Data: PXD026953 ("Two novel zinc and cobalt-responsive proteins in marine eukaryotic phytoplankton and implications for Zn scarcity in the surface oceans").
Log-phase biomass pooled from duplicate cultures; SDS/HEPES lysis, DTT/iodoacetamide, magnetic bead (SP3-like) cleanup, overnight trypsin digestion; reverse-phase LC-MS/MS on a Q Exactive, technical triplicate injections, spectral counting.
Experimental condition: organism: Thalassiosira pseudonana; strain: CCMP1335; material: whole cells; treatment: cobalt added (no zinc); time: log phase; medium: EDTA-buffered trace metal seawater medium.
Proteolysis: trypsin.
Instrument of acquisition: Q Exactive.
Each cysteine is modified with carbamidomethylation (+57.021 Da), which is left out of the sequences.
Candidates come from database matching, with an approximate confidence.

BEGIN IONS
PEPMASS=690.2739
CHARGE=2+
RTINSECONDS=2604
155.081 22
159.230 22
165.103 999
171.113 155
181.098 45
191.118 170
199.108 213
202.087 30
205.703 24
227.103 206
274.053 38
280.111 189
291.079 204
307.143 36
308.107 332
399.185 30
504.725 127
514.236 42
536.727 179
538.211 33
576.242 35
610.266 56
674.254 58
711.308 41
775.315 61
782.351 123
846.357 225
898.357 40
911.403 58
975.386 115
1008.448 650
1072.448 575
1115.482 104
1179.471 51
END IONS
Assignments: 514.236: y4 | 775.315: y6 | 846.357: y7 | 975.386: y8 | 1072.448: y9 | 536.727: y9++ | 308.107: b2 | 610.266: y5-CH4SO | 782.351: y7-CH4SO | 1008.448: y9-CH4SO | 504.725: y9-CH4SO++ | 280.111: a2
Proposed peptide: FCPEATCM[+15.9949]GYK
Estimated confidence: very high, 99%
Modified residues: oxidation on M8; Formula: C58H86N14O19S3; Precursor mass error: -1.7 ppm; Share of listed intensity explained: 51%; Cleavages seen: 5 of 10; Protein: Uncharacterized protein (THAPSDRAFT_20931, B8BRJ3); Residues: 180-190; Stretches of unproven order: F1-C2, T6-C7, M8-K11